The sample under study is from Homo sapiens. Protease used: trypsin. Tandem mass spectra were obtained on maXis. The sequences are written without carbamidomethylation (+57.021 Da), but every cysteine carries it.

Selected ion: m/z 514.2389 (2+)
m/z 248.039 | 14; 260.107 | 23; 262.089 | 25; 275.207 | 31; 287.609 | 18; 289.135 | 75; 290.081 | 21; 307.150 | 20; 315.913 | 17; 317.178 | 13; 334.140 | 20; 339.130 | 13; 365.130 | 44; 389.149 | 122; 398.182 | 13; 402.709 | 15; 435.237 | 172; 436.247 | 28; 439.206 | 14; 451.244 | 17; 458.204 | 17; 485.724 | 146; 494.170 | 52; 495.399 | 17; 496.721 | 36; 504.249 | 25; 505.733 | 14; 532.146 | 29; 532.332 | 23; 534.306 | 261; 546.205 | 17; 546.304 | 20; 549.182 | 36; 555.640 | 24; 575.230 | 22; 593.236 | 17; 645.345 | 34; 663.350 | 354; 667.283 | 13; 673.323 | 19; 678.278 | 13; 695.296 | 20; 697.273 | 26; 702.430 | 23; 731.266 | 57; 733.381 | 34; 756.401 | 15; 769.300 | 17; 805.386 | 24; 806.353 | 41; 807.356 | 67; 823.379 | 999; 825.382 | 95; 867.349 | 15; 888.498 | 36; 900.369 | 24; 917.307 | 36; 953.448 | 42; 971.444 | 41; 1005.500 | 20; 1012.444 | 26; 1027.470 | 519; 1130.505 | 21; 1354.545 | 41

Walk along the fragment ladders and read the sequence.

The precursor ion (m/z 514.2389, charge 2+) has a neutral mass of 1026.463 Da.

y series from the C-terminal end, starting value H2O + H+ (19.018):
y2 275.207: +256.189 = possibly K + K
y3 435.237: +160.030 = C(+57.02)
y4 534.306: +99.069 = V
y5 663.350: +129.044 = E
y6 823.379: +160.029 = C(+57.02)
MH+ minus the last y ion: 204.09 = a gap consistent with F + G

b series, read from the N-terminus, beginning at a proton (1.007):
b? 365.130: +364.123 = a gap, left open
b? 494.170: +129.040 = E
b? 593.236: +99.066 = V
From the final b ion to the full peptide (MH+, water subtracted): 416.22 = a gap, left open

Result: (204.09 Da)CEVC(256.189 Da), incomplete where a mass is shown.

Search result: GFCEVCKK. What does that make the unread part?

Gap 204.09 -> GF (204.090)
Gap 256.189 -> KK (256.190)
The whole peptide comes to 1026.463 Da, against 1026.463 measured.

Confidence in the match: 99%
Peak identities: {"823.38": "y6", "1027.47": "p", "663.35": "y5", "534.31": "y4", "435.24": "y3", "485.72": "y7^2", "389.15": "internal CEV", "289.14": "internal CK", "494.17": "b4", "365.13": "b3", "806.35": "y6-NH3", "549.18": "internal CEVC", "645.35": "y5-H2O", "275.21": "y2", "260.11": "internal VC", "575.23": "b5-H2O", "290.08": "internal CE", "593.24": "b5"}